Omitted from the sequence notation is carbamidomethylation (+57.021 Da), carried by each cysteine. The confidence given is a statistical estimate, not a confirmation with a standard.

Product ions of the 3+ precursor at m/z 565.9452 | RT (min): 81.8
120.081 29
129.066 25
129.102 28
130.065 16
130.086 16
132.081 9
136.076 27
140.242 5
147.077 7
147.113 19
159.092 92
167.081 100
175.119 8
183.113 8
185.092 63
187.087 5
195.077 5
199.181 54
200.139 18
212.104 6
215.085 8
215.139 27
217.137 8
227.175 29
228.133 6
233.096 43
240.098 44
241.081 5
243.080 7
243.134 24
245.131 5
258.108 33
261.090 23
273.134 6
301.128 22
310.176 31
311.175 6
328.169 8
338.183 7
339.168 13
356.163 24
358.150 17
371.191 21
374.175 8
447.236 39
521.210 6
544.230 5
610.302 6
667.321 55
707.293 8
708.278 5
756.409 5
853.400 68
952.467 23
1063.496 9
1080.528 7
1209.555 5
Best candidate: EMLLEQVWGYHYK
Reliability: 99%
Modified residues: none
Molecular formula: C80H114N18O21S
Calculated monoisotopic mass: 1694.8127 Da
Explained intensity: 71%
Bond coverage: 10 of 12
Assigned peaks: 159.092 is W immonium; 853.400 is y6; 667.321 is y5; 199.181 is internal LL-28; 240.098 is internal EQ-18; 233.096 is a2; 447.236 is y3; 258.108 is internal EQ; 310.176 is y2; 227.175 is internal LL; 129.102 is y1-18; 215.139 is internal LE-28; 136.076 is Y immonium; 243.134 is internal LE; 356.163 is b3-18; 952.467 is y7; 261.090 is b2; 301.128 is internal YH; 371.191 is internal LEQ; 147.113 is y1; 200.139 is internal QV-28; 358.150 is internal GYH; 130.086 is y1-17; 1063.496 is y8-17; 217.137 is internal ML-28; 374.175 is b3; 1080.528 is y8; 243.080 is b2-18; 147.077 is y2-17^2+; 610.302 is y4; 273.134 is internal YH-28; 228.133 is internal QV; 544.230 is internal WGYH; 245.131 is internal ML

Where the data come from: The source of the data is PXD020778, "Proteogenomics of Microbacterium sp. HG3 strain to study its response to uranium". Species sampled: Microbacterium sp. The sample: strain: HG3. Protein cleavage by trypsin. The measurements were made on Q Exactive HF.